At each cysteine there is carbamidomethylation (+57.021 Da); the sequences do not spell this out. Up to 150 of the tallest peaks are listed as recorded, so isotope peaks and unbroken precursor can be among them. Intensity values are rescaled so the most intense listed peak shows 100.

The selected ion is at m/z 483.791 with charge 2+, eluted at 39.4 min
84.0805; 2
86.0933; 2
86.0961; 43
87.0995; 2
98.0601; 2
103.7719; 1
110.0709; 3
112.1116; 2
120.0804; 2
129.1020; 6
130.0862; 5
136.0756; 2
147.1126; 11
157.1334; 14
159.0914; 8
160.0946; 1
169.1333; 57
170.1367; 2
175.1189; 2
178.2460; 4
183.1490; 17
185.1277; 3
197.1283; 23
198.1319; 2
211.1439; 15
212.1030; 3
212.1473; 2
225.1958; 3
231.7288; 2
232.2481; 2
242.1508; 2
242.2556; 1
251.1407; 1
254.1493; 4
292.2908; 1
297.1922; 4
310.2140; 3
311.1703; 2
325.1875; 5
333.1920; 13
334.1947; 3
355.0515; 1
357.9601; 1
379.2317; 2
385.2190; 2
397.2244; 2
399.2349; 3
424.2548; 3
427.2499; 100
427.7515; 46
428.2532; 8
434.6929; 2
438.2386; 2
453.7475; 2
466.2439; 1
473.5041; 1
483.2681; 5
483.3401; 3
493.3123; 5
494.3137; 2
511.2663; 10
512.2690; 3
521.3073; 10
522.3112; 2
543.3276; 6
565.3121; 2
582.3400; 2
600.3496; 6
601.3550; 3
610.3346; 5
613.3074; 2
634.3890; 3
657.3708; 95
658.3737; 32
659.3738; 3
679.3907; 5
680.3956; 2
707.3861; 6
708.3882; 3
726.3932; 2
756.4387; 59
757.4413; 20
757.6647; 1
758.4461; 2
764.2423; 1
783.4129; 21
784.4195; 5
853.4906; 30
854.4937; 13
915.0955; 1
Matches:
1. IPVGGPLWK (0.99)
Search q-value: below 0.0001 | Order not fixed by the main ion series: none
Explained peaks:
  427.2499 y8++
  657.3708 y6
  756.4387 y7
  169.1333 internal PV-CO
  427.7515 y8++ 13C
  86.0961 L/I immonium
  658.3737 y6 13C
  853.4906 y8
  197.1283 internal PV
  757.4413 y7 13C
  183.1490 a2
  211.1439 b2
  333.1920 y2
  854.4937 y8 13C
  147.1126 y1
  521.3073 b6
  428.2532 y8++ 13C2
  159.0914 W immonium
  543.3276 y4
  129.1020 y1-H2O
  600.3496 y5
  130.0862 y1-NH3
  325.1875 internal GGPL
  493.3123 a6
  254.1493 internal PVG
  212.1030 internal GGP
  334.1947 y2 13C
  601.3550 y5 13C
  424.2548 b5
  659.3738 y6 13C2
  310.2140 b3
  634.3890 b7
  84.0805 K-NH3 immonium
  170.1367 internal PV-CO 13C
  311.1703 internal PVGG
  758.4461 y7 13C2
  198.1319 internal PV 13C
  212.1473 b2 13C
  87.0995 L/I immonium 13C
  522.3112 b6 13C
  397.2244 internal PLW
  494.3137 a6 13C
  160.0946 W immonium 13C

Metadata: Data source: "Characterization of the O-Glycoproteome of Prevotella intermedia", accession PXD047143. The sample comes from Prevotella intermedia ATCC 25611 = DSM 20706. Sample conditions: strain: ATCC 25611. The digest was prepared with trypsin. Recorded on Orbitrap Fusion Lumos.